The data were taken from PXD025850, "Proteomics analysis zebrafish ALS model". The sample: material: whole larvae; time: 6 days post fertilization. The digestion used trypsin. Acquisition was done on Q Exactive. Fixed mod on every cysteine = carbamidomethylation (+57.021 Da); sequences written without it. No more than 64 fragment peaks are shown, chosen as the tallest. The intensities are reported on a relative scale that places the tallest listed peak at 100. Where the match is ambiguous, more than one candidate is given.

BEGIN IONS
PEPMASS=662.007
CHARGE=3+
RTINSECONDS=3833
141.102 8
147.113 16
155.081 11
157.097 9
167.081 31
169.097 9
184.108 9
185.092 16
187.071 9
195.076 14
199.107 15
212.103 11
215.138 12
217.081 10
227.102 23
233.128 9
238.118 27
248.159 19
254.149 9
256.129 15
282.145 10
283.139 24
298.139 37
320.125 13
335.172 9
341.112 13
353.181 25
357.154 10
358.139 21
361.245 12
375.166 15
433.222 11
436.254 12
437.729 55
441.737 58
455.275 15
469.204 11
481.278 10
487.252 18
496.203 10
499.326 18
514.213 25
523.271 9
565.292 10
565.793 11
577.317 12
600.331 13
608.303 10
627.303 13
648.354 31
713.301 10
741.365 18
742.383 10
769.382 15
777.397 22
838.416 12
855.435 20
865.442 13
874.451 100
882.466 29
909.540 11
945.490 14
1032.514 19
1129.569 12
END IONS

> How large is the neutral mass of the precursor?
The expression (m/z − 1.00728) × 3 evaluates to 1982.999 Da.

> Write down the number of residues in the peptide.
19 residues long.

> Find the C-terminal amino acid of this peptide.
It is lysine (K).

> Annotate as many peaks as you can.
147.113 → y1
248.159 → y2
361.245 → y3
577.317 → y5
648.354 → y6
777.397 → y7
874.451 → y8
437.729 → y8++
945.490 → y9
1032.514 → y10
1129.569 → y11
565.292 → y11++
212.103 → b2
375.166 → b3
855.435 → b8
195.076 → b2-NH3
357.154 → b3-H2O
358.139 → b3-NH3
838.416 → b8-NH3
184.108 → a2
141.102 → int AP-CO
157.097 → int PS-CO
167.081 → int PS-H2O
169.097 → int AP
185.092 → int PS
199.107 → int PE-CO
215.138 → int IT
217.081 → int SE
227.102 → int PE
238.118 → int PSA-H2O
256.129 → int PSA
282.145 → int PPS
298.139 → int APE
353.181 → int PPSA
514.213 → int PEASE
565.793 → y11++ iso1

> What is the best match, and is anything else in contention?
NPYKPPSAPSAPEASEITK
Reliability: secure
Other candidates: n/a

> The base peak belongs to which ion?
The signal at m/z 874.451 is annotated y8: the last 8 residues (PEASEITK), charge 1+.

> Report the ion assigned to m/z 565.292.
The peak at m/z 565.292 is assigned to y11++, which represents the last 11 residues (PSAPEASEITK), charge 2+.

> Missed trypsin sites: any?
There are none.